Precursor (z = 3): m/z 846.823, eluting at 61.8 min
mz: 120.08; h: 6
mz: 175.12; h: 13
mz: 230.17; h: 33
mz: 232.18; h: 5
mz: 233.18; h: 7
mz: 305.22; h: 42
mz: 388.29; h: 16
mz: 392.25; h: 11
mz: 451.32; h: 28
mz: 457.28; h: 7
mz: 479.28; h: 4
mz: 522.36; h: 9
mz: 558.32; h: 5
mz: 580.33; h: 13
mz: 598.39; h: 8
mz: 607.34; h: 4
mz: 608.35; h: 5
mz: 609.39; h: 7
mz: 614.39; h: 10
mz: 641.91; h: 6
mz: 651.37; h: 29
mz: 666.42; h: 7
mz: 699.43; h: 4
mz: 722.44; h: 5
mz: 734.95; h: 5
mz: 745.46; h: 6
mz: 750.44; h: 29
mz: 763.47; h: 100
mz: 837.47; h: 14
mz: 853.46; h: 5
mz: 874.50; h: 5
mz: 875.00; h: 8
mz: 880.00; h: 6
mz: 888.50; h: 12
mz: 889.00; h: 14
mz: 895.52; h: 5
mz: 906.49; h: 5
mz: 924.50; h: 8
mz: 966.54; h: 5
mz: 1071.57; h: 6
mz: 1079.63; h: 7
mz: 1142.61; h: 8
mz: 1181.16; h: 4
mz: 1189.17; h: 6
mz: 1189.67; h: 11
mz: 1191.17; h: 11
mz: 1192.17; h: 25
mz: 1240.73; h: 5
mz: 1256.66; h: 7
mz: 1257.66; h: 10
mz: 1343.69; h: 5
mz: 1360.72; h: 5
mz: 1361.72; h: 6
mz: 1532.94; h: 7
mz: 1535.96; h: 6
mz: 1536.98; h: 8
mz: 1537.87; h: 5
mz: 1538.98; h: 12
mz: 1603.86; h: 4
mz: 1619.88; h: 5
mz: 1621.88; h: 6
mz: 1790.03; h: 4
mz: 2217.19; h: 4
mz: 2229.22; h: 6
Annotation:
  451.32 y1
  522.36 y2
  609.39 y3
  666.42 y4
  763.47 y5
  598.39 y6^2
  641.91 y7^2
  392.25 b1
  479.28 b2
  580.33 b3
  651.37 b4
  750.44 b5
  837.47 b6
  924.50 b7
  1071.57 b8
  1142.61 b9
  1256.66 b10
  1343.69 b11
  888.50 b12^2
  745.46 y5-H2O
  906.49 b7-H2O
  880.00 b12-NH3^2
  722.44 a5
  120.08 imm F
  305.22 tag ion
  889.00 b12^2 isotope
  1257.66 b10 isotope
Proposed peptide: [+304.2071]-SSTAVSSFANSK[+304.2071]PGSAK[+304.2071] - high
Mods: a TMTpro tag on the N-terminus, a TMTpro tag on K12 and a TMTpro tag on K17; Chemical formula: C92[13C]21H187N23[15N]6O35; Calculated mass: 2537.4271 Da; Intensity explained: 58%; Bond coverage: 16 of 16; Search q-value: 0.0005; Protein match: Cullin-4B (Cul4b, A2A432); Species: Mus musculus; Residues whose order the peaks leave open: none

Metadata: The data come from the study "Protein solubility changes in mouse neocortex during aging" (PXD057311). Species of origin: Mus musculus. Proteolysis was carried out with trypsin. Instrument and fragmentation method: Orbitrap Exploris 480, HCD.